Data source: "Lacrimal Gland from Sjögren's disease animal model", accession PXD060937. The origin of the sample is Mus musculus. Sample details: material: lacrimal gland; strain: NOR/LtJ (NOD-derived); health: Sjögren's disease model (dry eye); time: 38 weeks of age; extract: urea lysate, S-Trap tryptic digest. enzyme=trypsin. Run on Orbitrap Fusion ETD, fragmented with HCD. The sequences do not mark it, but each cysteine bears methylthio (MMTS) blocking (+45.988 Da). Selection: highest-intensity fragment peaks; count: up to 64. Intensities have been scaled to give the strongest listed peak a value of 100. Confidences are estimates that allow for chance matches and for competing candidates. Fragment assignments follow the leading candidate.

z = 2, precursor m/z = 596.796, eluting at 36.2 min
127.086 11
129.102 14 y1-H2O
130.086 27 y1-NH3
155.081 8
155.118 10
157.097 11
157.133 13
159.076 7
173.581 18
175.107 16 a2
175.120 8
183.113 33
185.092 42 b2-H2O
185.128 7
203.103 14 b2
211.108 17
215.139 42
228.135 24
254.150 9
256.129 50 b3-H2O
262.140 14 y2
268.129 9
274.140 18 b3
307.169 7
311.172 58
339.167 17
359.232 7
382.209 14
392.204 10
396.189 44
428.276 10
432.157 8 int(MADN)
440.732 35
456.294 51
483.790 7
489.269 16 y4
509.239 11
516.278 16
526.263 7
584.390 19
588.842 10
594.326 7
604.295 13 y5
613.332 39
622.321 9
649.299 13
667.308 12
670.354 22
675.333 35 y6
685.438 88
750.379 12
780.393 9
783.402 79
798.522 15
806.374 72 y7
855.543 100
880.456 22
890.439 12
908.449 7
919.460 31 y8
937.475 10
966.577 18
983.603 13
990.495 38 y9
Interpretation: TTAIMADNIDK [0.99]
Molecular formula: C49H85N13O19S; Monoisotopic mass: 1191.5805 Da; Share of listed intensity explained: 28%; Neutral mass: 1191.577 Da; Order not fixed by the main ion series: N8-I9, D10-K11